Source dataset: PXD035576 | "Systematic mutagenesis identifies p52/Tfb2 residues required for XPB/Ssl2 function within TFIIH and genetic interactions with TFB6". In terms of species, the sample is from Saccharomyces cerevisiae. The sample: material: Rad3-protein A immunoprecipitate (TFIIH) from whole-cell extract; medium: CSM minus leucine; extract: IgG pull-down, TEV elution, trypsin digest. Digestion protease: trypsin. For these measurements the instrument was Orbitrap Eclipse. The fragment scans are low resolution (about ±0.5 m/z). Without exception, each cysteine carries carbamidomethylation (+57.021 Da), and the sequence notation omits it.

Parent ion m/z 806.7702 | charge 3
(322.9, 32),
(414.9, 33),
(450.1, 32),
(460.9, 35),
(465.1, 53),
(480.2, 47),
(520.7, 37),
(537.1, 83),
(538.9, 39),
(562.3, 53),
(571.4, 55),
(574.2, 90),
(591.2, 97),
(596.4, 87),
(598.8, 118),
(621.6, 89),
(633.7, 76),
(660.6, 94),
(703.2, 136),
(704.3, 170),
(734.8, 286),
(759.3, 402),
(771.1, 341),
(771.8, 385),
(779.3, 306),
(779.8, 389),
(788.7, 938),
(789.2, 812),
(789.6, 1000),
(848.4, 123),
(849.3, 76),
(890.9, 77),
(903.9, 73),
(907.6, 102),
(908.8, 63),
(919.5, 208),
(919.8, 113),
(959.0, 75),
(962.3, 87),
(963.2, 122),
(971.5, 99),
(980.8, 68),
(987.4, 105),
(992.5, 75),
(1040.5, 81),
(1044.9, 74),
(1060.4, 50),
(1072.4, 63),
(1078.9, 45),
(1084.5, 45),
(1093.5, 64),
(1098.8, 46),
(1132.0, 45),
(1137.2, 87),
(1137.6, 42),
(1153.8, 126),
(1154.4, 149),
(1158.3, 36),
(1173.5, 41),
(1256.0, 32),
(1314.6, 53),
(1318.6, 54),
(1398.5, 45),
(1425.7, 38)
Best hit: LSPYLFTGILQTLYLGAADFSK
Estimated probability: 0.90
Other contenders: none found
Mods: none
Formula: C116H176N24O32
Theoretical neutral mass: 2417.2882 Da
Intensity explained: 4%
Backbone bonds with an ion: 5 of 21
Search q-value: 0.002
Protein match: Medium-chain fatty acid ethyl ester synthase/esterase 2 (EHT1, P38295)
Protein positions: 63-84
Taxon: Saccharomyces cerevisiae
Neutral mass: 2417.289 Da
Residues the ladder does not order: L1-L5, F6-I9, L10-T12, Y14-A18, D19-K22
Peak identities:
- y9, 971.5
- y10, 1084.5
- b5, 574.2
- b9, 992.5
- b18²⁺, 962.3